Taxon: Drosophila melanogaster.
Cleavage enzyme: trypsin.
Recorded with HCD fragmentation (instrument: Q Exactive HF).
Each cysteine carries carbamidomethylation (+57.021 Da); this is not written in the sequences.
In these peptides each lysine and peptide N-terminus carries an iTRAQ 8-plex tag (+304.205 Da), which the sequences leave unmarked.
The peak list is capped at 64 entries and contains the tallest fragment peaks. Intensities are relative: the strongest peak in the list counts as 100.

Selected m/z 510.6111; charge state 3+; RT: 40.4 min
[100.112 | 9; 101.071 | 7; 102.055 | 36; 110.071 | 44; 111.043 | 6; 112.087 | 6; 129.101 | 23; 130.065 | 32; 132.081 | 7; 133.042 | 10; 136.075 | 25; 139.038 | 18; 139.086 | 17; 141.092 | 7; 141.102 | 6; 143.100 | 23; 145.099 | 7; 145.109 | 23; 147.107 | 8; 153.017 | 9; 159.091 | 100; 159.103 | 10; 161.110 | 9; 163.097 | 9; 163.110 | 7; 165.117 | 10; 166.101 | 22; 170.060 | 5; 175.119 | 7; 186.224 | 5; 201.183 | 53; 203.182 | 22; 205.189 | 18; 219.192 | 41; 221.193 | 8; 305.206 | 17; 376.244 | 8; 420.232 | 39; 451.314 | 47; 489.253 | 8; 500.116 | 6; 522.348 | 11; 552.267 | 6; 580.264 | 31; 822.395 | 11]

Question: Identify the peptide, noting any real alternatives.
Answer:
#1 DCIEWAK: 98%

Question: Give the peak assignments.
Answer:
- immonium W, 159.091
- y1, 451.314
- b1, 420.232
- immonium E, 102.055
- b2, 580.264
- whole tag, 305.206
- y2, 522.348
- b4, 822.395
- immonium C(cam), 133.042
- a2, 552.267

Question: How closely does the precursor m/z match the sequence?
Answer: m/z calculated: 510.6129. Resulting error: -3.6 ppm.